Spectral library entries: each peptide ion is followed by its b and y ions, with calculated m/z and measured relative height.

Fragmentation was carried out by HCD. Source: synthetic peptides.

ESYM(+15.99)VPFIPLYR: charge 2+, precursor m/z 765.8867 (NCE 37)
175.119 100 y(1)
217.082 30 b(2)
338.182 30 y(2)
380.145 100 b(3)
527.181 60 b(4)
548.319 280 y(4)
661.403 40 y(5)
808.472 50 y(6)
905.524 999 y(7)
1004.593 120 y(8)

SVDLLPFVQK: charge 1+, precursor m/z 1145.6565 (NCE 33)
187.108 40 b(2)
275.171 100 y(2)
302.135 340 b(3)
374.240 160 y(3)
415.219 290 b(4)
521.308 40 y(4)
528.303 80 b(5)
618.361 999 y(5)
625.356 30 b(6)
731.445 90 y(6)
772.424 20 b(7)
844.529 50 y(7)
871.492 30 b(8)

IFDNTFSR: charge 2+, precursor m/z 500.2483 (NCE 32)
175.119 40 y(1)
261.160 70 b(2)
262.151 40 y(2)
376.187 20 b(3)
409.219 80 y(3)
443.706 10 y(7)^2
510.267 70 y(4)
624.310 370 y(5)
739.337 999 y(6)
886.405 629 y(7)

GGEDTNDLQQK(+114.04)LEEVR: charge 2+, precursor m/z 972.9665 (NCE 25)
175.119 430 y(1)
244.093 70 b(3)
274.187 300 y(2)
403.230 320 y(3)
460.167 160 b(5)
532.273 559 y(4)
645.357 529 y(5)
686.365 90 y(10)^2
689.237 270 b(7)
743.386 200 y(11)^2
793.910 410 y(12)^2
802.321 190 b(8)
851.424 260 y(13)^2
887.495 539 y(6)
915.945 539 y(14)^2
930.380 270 b(9)
944.456 210 y(15)^2
1015.553 819 y(7)
1058.438 100 b(10)
1143.612 999 y(8)
1256.696 470 y(9)
1300.576 200 b(11)
1371.723 290 y(10)
1413.661 150 b(12)
1485.766 240 y(11)
1542.703 130 b(13)
1770.814 80 b(15)

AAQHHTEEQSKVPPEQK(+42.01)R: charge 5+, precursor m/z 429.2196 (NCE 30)
143.081 160 b(2)
175.119 400 y(1)
345.224 729 y(2)
388.178 80 b(7)^2
416.530 40 b(11)^3
448.253 130 y(7)^2
449.553 969 b(12)^3
452.699 70 b(8)^2
473.283 999 y(3)
481.904 689 b(13)^3
516.728 200 b(9)^2
545.258 60 b(5)
560.244 250 b(10)^2
602.326 220 y(4)
624.292 340 b(11)^2
673.826 70 b(12)^2
699.378 40 y(5)
775.348 130 b(7)
904.391 60 b(8)
1119.481 50 b(10)

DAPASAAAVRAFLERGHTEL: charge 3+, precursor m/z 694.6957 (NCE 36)
132.102 40 y(1)
187.071 80 b(2)
284.124 70 b(3)
355.161 10 b(4)
499.251 10 y(4)
556.273 10 y(5)
712.374 50 y(6)
714.391 20 y(12)^2
749.910 70 y(13)^2
785.428 250 y(14)^2
820.947 300 y(15)^2
841.416 20 y(7)
860.948 20 b(17)^2
864.463 999 y(16)^2
899.982 959 y(17)^2
948.508 500 y(18)^2
1172.606 20 y(10)